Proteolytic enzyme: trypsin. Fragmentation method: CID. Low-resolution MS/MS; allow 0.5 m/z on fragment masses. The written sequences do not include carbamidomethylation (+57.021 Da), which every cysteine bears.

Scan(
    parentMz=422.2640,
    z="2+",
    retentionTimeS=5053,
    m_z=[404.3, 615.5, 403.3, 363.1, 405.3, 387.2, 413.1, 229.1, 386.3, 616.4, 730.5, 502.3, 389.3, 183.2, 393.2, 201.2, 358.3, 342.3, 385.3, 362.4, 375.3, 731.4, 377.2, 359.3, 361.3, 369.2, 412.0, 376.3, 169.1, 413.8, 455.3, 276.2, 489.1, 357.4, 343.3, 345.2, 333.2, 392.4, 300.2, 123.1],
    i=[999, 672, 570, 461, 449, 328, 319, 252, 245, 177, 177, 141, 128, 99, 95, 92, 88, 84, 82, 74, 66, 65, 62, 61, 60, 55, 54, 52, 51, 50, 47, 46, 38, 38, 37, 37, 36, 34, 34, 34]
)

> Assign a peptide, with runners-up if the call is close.
LDLLLEK 95%

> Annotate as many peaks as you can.
y5 615.5 | parent-H2O++ 413.1 | b2 229.1 | y5 isotope 616.4 | y6 730.5 | y4 502.3 | y3 389.3 | a2 201.2 | b3 342.3 | y6 isotope 731.4 | b4 455.3 | y2 276.2

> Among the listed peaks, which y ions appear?
y2, y3, y4, y5 and y6.

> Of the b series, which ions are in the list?
b2, b3 and b4.